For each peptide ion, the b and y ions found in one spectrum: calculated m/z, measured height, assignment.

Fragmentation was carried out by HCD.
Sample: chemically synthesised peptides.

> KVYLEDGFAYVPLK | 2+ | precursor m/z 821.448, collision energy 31
147.113 (23)[y1+] 228.171 (8)[b2+] 260.197 (9)[y2+] 357.250 (100)[y3+]
391.234 (6)[b3+] 456.318 (13)[y4+] 504.318 (5)[b4+] 619.381 (6)[y5+]
633.361 (2)[b5+] 690.419 (6)[y6+] 748.388 (7)[b6+] 748.395 (7)[b13++]
757.401 (2)[y13++] 894.508 (10)[y8+] 952.477 (5)[b8+] 1009.535 (12)[y9+]
1023.515 (16)[b9+] 1138.578 (16)[y10+] 1186.578 (18)[b10+] 1251.662 (13)[y11+]
1285.646 (20)[b11+] 1414.725 (13)[y12+] 1513.794 (3)[y13+]

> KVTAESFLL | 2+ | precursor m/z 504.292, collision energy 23
132.102 (67)[y1+] 228.171 (1)[b2+] 245.186 (21)[y2+] 329.218 (2)[b3+]
382.203 (4)[b7++] 392.254 (1)[y3+] 400.255 (1)[b4+] 438.745 (8)[b8++]
479.286 (2)[y4+] 529.298 (7)[b5+] 608.329 (1)[y5+] 616.330 (11)[b6+]
679.366 (1)[y6+] 763.398 (100)[b7+] 780.414 (1)[y7+] 876.483 (77)[b8+]

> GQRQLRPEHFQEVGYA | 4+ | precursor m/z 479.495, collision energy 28
186.087 (1)[b2+] 253.118 (8)[y2+] 292.169 (1)[b5++] 368.200 (1)[b9+++]
370.220 (1)[b6++] 417.223 (4)[b10+++] 459.909 (52)[b11+++] 483.267 (4)[b8++]
502.924 (100)[b12+++] 535.946 (17)[b13+++] 551.797 (25)[b9++] 554.953 (48)[b14+++]
625.331 (27)[b10++] 689.360 (18)[b11++] 739.432 (1)[b6+] 753.882 (46)[b12++]
803.416 (6)[b13++] 831.927 (92)[b14++]

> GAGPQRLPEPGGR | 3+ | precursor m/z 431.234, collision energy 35
129.066 (15)[b2+] 175.119 (17)[y1+] 186.087 (4)[b3+] 193.611 (20)[y4++]
232.140 (2)[y2+] 283.140 (1)[b4+] 284.154 (1)[b6++] 289.162 (12)[y3+]
306.659 (3)[y6++] 340.696 (1)[b7++] 386.215 (100)[y4+] 389.222 (2)[b8++]
441.251 (12)[y8++] 453.743 (1)[b9++] 505.281 (20)[y9++] 515.257 (7)[y5+]
530.780 (1)[b11++] 553.807 (26)[y10++] 567.300 (5)[b6+] 582.318 (65)[y11++]
612.310 (21)[y6+] 680.384 (3)[b7+] 725.394 (4)[y7+] 906.479 (3)[b9+]

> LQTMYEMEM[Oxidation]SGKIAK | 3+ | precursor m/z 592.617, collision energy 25
147.113 (5)[y1+] 218.150 (4)[y2+] 242.150 (33)[b2+] 331.234 (2)[y3+]
343.198 (5)[b3+] 505.754 (1)[y9++] 516.350 (3)[y5+] 570.275 (3)[y10++]
603.382 (8)[y6+] 651.807 (16)[y11++] 717.327 (14)[y12++] 750.418 (2)[y7+]
766.344 (1)[b6+] 767.851 (100)[y13++] 831.880 (14)[y14++] 879.460 (2)[y8+]
1010.501 (1)[y9+] 1139.543 (2)[y10+] 1302.607 (1)[y11+]

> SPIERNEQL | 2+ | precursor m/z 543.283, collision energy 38
132.102 (17)[y1+] 185.092 (49)[b2+] 260.160 (4)[y2+] 298.176 (7)[b3+]
330.177 (3)[y5++] 349.185 (1)[b6++] 413.706 (8)[b7++] 427.219 (3)[b4+]
499.767 (5)[y8++] 583.320 (8)[b5+] 659.347 (36)[y5+] 697.363 (10)[b6+]
788.390 (96)[y6+] 826.405 (36)[b7+] 901.474 (100)[y7+] 954.464 (13)[b8+]
998.527 (12)[y8+]